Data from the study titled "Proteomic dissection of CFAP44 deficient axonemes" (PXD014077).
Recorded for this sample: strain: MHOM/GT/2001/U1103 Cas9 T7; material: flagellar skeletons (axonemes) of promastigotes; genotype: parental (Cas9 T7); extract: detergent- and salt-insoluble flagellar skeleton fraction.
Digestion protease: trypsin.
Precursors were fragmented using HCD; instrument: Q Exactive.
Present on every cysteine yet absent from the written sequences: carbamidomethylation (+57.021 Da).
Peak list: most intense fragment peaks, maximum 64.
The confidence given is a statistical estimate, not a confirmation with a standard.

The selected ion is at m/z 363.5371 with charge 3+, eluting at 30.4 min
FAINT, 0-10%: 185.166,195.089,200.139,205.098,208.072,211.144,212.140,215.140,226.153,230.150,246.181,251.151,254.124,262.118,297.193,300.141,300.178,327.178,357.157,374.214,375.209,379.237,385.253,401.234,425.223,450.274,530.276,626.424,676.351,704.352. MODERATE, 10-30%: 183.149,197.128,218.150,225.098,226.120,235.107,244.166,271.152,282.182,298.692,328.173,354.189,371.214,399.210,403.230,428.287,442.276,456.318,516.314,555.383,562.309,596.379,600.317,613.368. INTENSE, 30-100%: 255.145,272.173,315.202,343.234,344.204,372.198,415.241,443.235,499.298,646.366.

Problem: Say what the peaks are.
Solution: 183.149 -> LP-CO internal, 205.098 -> FG internal, 211.144 -> LP internal, 254.124 -> b2-NH3, 255.145 -> y2-NH3, 262.118 -> FGG internal, 271.152 -> b2, 272.173 -> y2, 344.204 -> a3, 354.189 -> b3-H2O, 372.198 -> b3, 385.253 -> y3, 415.241 -> a4, 425.223 -> b4-H2O, 442.276 -> y4, 443.235 -> b4, 499.298 -> y5, 646.366 -> y6, 676.351 -> a7, 704.352 -> b7

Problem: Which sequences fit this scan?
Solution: RNTAFGGLPR, 99%

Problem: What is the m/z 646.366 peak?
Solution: At m/z 646.366: y6, corresponding to the last 6 residues (FGGLPR), charge 1+.

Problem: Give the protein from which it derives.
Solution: Radial spoke head protein 9 homolog (LMXM_32_2500, E9B489), residues 198 to 207.

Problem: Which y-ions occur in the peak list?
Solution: y2, y3, y4, y5 and y6.

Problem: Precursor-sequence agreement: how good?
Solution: The calculated m/z equals 363.5368; accordingly, the error equals +0.7 ppm.